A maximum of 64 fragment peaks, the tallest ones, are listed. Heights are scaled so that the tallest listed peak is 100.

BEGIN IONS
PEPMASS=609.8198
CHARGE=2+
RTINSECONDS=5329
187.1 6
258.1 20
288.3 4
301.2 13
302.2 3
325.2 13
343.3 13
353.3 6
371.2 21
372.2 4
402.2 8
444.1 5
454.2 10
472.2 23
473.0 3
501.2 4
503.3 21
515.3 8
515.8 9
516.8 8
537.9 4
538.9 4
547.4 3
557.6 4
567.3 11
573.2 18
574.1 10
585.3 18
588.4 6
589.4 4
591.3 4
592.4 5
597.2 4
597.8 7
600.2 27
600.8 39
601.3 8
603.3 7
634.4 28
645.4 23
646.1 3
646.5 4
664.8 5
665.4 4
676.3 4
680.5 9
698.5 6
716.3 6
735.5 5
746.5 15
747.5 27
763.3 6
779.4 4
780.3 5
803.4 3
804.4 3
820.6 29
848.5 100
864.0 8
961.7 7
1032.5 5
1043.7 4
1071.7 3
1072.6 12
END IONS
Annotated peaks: y4 503.3, y5 +M 634.4, y6 +I 747.5, y7 +T 848.5, y8 +I 961.7, y9 +A 1032.5, b2 +AD 187.1, b3 +A 258.1, b4 +I 371.2, b5 +T 472.2, b6 +I 585.3, b7 +M 716.3, b10 +NEI 1072.6, b4-H2O 353.3, b5-H2O 454.2, b6-H2O 567.3, b7-H2O 698.5, a4 343.3, parent-H2O^2 600.8, b5+i 473.0
Call: ADAITIMNEIK, 99%
PTMs: none; Molecular formula: C52H91N13O18S; Theoretical neutral mass: 1217.6326 Da; Share of listed intensity explained: 53%; Backbone bonds with an ion: 7 of 10; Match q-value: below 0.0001; Source protein: Peptidyl-prolyl cis-trans isomerase (AB1Y20_001426, A0AB34K8P3); Residues: 64-74

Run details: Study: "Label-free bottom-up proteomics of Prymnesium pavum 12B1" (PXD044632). The material is from Prymnesium parvum. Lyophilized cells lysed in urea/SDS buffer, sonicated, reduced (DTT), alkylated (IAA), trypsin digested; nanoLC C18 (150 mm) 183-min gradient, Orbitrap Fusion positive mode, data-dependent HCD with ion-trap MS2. Experimental condition: strain: 12B1; material: lyophilized cell pellet; extract: tryptic peptides (urea/SDS lysate). The protein sample was treated with trypsin for digestion. Precursors were fragmented using CID; instrument: Orbitrap Fusion. Fragments were measured at unit resolution, so match them within 0.5 m/z.